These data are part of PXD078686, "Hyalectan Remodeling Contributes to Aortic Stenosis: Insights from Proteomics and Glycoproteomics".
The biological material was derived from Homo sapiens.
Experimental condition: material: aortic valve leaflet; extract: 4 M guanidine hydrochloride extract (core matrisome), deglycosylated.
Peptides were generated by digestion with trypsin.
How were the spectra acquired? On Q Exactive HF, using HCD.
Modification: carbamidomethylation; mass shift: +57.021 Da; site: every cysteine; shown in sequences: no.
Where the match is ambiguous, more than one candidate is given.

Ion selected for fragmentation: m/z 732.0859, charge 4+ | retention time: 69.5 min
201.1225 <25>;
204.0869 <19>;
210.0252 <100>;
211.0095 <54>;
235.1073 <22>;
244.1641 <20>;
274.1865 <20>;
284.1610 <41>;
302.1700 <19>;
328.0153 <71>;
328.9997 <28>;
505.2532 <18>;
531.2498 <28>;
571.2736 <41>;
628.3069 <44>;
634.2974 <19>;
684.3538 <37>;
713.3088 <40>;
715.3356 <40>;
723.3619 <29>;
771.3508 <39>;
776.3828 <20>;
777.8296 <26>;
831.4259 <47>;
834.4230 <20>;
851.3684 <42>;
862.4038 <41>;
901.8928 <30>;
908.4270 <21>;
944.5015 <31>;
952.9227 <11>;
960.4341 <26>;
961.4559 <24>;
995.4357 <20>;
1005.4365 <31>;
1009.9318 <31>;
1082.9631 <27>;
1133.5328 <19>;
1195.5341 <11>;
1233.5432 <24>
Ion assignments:
274.1865 y(2) +VR
505.2532 y(4) +AC
634.2974 y(5) +E
771.3508 y(6) +H
908.4270 y(7) +H
995.4357 y(8) +S
1195.5341 y(10) +EA
713.3088 y(12)++ +TE
777.8296 y(13)++ +E
851.3684 y(14)++ +F
901.8928 y(15)++ +T
1082.9631 y(18)++ +FNT
302.1700 b(3) +STL
284.1610 b(3)-H2O
Proposed peptide: STLMNTLFNTTFETEEASHHEACVR (99%)
Elemental formula: C123H189N35O44S2; Monoisotopic mass: 2924.3069 Da; Mass error: +2.6 ppm; Share of listed intensity explained: 30%; Bond coverage: 13 of 24; Protein's organism: Homo sapiens; Observed mass: 2924.314 Da